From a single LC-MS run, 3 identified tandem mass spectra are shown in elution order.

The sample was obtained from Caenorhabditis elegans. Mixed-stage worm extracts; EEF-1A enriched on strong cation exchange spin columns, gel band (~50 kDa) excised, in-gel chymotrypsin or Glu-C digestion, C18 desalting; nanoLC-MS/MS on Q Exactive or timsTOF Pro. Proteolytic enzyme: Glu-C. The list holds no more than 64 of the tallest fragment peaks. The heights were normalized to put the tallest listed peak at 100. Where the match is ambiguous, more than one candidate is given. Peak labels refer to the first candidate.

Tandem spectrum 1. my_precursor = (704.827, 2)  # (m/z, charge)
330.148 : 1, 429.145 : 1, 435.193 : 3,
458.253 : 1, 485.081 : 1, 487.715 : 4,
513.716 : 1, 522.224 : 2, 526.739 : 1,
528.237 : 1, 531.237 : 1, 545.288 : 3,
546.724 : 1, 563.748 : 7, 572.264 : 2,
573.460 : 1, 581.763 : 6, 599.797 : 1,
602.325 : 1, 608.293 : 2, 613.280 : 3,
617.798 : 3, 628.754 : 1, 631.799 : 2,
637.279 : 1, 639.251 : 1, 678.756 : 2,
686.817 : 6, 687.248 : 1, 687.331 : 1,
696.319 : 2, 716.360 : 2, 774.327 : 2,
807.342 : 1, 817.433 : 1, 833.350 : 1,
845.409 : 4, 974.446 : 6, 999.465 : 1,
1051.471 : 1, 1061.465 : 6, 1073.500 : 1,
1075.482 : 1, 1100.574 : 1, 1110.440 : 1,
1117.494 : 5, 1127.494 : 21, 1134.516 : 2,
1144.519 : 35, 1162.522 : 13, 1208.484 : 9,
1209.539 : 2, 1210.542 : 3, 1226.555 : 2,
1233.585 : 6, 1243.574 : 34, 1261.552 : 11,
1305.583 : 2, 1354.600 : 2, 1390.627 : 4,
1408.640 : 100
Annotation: 807.342 = y7+, 458.253 = b4+, 545.288 = b5+ +S, 602.325 = b6+ +G, 716.360 = b7+ +N, 845.409 = b8+ +E, 974.446 = b9+ +E, 1061.465 = b10+ +S, 531.237 = b10++, 1162.522 = b11+ +T, 581.763 = b11++, 1144.519 = b11-H2O+, 1243.574 = b12-H2O+, 696.319 = parent-NH3++, 1408.640 = parent+
Candidates, best first:
  TVEKSGNEESTVE (99%)
Modifications: none
Formula: C56H93N15O27
Bonds covered: 8 of 12
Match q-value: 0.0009

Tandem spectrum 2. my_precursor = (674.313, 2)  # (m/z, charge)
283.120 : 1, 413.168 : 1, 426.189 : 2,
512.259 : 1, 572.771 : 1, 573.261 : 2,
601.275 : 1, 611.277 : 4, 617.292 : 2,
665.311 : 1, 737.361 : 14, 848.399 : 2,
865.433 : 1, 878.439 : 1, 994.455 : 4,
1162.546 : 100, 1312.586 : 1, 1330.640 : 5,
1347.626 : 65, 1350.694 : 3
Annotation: 737.361 = y6+, 865.433 = y7+ +Q, 994.455 = y8+ +E, 1162.546 = y10+ +PA, 617.292 = y11++ +A, 611.277 = b6+, 848.399 = y7-NH3+, 572.771 = y10-H2O++, 573.261 = y10-NH3++, 665.311 = parent-H2O++, 1347.626 = parent+
Candidates, best first:
  NAPAEQPQVQHE (90%)
Modifications: none
Formula: C56H86N18O21
Bonds covered: 5 of 11
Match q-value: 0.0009

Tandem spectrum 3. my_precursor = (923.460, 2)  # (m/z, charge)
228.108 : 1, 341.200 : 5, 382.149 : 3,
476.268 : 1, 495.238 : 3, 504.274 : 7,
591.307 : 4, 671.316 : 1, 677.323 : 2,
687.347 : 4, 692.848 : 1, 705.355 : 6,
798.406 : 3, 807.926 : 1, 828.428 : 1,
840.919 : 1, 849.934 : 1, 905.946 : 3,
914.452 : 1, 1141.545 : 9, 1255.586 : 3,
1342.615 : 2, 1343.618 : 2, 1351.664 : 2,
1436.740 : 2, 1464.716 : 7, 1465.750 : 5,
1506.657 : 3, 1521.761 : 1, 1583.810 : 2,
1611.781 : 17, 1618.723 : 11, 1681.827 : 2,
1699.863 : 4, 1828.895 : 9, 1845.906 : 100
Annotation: 495.238 = y4+, 828.428 = y7+ +HPV, 1141.545 = y10+ +PSE, 1255.586 = y11+ +N, 1342.615 = y12+ +S, 504.274 = b4+, 591.307 = b5+ +S, 705.355 = b6+ +N, 1351.664 = b12+, 1464.716 = b13+ +L, 1611.781 = b14+ +F, 849.934 = b15++ +S, 687.347 = b6-H2O+, 1681.827 = b15-NH3+, 840.919 = b15-H2O++, 1436.740 = a13+, 1583.810 = a14+, 914.452 = parent-H2O++, 1343.618 = y12+ isotope
Candidates, best first:
  NILYSNPSEHPVLFSE (90%)
Modifications: none
Formula: C84H124N20O27
Bonds covered: 8 of 15
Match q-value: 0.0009